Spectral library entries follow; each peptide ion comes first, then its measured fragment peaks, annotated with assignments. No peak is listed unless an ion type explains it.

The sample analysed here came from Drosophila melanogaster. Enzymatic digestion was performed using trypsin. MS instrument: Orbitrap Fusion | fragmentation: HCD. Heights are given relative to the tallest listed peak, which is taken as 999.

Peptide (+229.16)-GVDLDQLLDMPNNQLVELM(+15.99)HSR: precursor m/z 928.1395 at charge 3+
110.071 [68] immonium H
175.119 [191] y1
201.124 [49] DL-CO internal
212.103 [187] PN internal
229.118 [129] DL internal
230.170 [250] tag ion
243.109 [63] NQ internal
244.093 [101] DQ internal
262.150 [94] y2
326.146 [105] PNN internal
342.202 [57] LLD internal
357.152 [69] NNQ internal
386.261 [127] b2
399.209 [112] y3
454.204 [90] PNNQ internal
482.247 [91] y4-CH4SO
501.287 [496] b3
546.246 [52] y4
595.330 [130] y5-CH4SO
614.371 [347] b4
659.329 [64] y5
724.374 [212] y6-CH4SO
729.398 [699] b5
788.372 [130] y6
823.440 [290] y7-CH4SO
829.463 [91] a6
857.455 [999] b6
887.440 [117] y7
936.525 [212] y8-CH4SO
942.548 [78] a7
970.540 [314] b7
1000.523 [102] y8
1064.587 [98] y9-CH4SO
1083.627 [165] b8
1178.628 [105] y10-CH4SO
1198.649 [613] b9
1292.665 [83] y11-CH4SO
1304.642 [63] b21++
1329.695 [87] b10
1330.692 [117] b10 13C
1389.718 [285] y12-CH4SO
1390.723 [290] y12-CH4SO 13C
1453.718 [54] y12
Assignment confidence: firm

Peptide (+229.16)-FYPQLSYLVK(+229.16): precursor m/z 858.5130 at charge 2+
120.081 [168] immonium F
136.076 [240] immonium Y
226.119 [170] PQ internal
230.170 [999] tag ion
339.202 [177] PQL internal
349.243 [287] a1
376.276 [447] y1
377.238 [720] b1
475.344 [206] y2
512.308 [224] a2
540.302 [532] b2
588.428 [282] y3
751.492 [115] y4
765.413 [202] b4
838.522 [224] y5
878.497 [141] b5
951.604 [102] y6
965.526 [119] b6
1100.596 [67] a7
1128.589 [93] b7
1176.715 [320] y8
1241.673 [110] b8
1339.777 [92] y9
Assignment confidence: firm

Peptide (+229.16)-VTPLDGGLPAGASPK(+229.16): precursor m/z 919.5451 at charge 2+
230.169 [999] tag ion
301.243 [259] a1
329.238 [707] b1
376.275 [220] y1
430.286 [313] b2
473.328 [472] y2
560.361 [177] y3
688.416 [115] y5
755.450 [210] b5
759.456 [97] y6
856.508 [394] y7
869.497 [169] b7
954.584 [166] a8
982.576 [216] b8
1083.632 [119] y10
1408.802 [74] y13
Assignment confidence: firm